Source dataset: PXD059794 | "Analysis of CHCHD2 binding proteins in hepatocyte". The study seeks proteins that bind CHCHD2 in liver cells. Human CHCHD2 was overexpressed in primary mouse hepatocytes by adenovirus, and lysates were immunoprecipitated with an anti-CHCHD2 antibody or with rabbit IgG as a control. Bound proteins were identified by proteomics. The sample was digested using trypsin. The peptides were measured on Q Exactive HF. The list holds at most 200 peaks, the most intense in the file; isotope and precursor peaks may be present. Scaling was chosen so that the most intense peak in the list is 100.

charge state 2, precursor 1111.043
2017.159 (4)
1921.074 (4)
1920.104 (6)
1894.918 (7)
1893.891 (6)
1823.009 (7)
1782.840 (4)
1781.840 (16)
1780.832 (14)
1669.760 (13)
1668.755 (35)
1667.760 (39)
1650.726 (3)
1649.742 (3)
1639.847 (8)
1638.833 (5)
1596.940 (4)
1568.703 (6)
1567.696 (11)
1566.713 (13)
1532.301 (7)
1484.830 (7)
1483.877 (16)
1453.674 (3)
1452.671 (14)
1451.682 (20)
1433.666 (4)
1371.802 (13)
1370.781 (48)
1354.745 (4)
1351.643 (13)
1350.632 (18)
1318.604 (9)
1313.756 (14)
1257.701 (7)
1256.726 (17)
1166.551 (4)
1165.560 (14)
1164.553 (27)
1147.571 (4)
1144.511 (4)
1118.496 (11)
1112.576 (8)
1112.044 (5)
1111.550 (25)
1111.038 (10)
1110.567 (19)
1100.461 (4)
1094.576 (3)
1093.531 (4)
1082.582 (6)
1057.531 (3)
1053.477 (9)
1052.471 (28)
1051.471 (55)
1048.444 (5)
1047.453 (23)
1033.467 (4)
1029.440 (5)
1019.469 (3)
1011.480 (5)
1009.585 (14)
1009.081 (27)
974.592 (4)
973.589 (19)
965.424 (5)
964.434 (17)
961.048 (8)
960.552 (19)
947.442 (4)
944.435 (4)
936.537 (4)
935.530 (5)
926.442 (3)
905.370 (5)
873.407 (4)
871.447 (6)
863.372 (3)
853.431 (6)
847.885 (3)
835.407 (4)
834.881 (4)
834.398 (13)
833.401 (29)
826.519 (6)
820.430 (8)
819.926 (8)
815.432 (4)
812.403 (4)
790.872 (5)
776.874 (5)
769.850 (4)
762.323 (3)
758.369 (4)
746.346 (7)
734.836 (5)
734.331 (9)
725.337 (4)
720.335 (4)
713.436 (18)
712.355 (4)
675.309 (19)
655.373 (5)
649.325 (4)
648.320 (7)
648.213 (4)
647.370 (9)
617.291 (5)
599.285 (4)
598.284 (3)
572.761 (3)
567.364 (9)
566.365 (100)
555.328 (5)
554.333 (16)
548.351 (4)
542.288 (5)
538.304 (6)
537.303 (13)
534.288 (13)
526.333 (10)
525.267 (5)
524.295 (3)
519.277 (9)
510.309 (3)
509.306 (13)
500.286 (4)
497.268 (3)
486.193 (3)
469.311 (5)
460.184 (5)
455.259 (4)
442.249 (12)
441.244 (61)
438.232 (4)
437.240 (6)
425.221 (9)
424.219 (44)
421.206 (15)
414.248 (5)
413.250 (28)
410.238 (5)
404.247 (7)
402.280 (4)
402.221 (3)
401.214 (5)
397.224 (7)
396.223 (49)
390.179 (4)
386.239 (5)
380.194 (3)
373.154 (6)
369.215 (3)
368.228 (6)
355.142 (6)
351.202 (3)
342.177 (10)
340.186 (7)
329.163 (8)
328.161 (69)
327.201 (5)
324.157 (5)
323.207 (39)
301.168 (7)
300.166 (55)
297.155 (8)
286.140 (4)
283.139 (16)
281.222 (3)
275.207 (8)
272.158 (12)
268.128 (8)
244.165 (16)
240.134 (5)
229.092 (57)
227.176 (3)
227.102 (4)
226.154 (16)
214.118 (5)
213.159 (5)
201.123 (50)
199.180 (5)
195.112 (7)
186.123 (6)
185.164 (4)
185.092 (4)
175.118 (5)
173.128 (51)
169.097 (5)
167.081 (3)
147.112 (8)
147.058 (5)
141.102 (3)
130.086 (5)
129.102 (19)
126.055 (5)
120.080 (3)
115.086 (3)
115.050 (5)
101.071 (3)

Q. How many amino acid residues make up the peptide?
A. 20 residues long.

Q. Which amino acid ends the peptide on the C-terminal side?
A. Lysine, i.e. K.

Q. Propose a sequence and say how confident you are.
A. GGNVLITDTWISMGQEDEKK, firm, 99%

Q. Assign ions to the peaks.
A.
328.161	b4
441.244	b5
229.092	b3
300.166	a4
1051.471	y9
424.219	b5-NH3
1667.760	y14
1668.755	y14 13C
833.401	y7
413.250	a5
1052.471	y9 13C
1164.553	y10
1111.550	parent(2+) 13C
1451.682	y12
129.102	y1-H2O
1350.632	y11
964.434	y8
554.333	b6
1781.840	y15 13C
1780.832	y15
1165.560	y10 13C
537.303	b6-NH3
834.398	y7 13C
1351.643	y11 13C
1566.713	y13
1669.760	y14 13C2
442.249	b5 13C
1111.038	parent(2+)
526.333	a6
425.221	b5-NH3 13C
1053.477	y9 13C2
519.277	y4
147.112	y1
329.163	b4 13C
275.207	y2
404.247	y3
648.320	y5
301.168	a4 13C
853.431	b9-H2O
871.447	b9
538.304	b6-NH3 13C
130.086	y1-NH3
327.201	int NVL
115.050	b2
1112.044	parent(2+) 13C2
655.373	b7
386.239	y3-H2O
1782.840	y15 13C2
649.325	y5 13C
1033.467	y9-H2O
835.407	y7 13C2
758.369	y6-H2O
1433.666	y12-H2O
1649.742	y14-H2O
1057.531	b10
101.071	imm(Q)

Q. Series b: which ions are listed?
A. b2, b3, b4, b5, b6, b7, b9 and b10.

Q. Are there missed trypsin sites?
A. The missed-cleavage count is 1, with no cut after K19.

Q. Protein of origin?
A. Ornithine transcarbamylase, mitochondrial (Otc, P11725), residues 256 to 275.

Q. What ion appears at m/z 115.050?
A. The peak at m/z 115.050 comes from b2, that is, the first 2 residues (GG), charge 1+.